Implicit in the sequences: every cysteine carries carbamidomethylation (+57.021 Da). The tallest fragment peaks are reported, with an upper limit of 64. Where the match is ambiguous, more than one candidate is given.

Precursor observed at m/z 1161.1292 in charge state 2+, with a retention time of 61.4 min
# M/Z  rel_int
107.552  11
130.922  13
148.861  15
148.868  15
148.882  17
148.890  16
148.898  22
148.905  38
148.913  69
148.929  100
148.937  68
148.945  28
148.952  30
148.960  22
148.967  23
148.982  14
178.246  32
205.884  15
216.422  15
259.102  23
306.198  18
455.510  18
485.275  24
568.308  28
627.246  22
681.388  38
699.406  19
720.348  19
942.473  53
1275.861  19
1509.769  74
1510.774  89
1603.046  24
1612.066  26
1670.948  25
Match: IINSGLTIPALQGTPYYQPFK
Posterior probability: 0.60
Identified fragments: b5 485.275; b7-18 681.388; b7 699.406; y7 942.473; y13 1509.769; y13 13C 1510.774

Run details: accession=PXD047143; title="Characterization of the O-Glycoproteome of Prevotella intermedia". The biological material was derived from Prevotella intermedia ATCC 25611 = DSM 20706. The peptides come from proteins digested with trypsin. Note that the instrument was Orbitrap Fusion Lumos.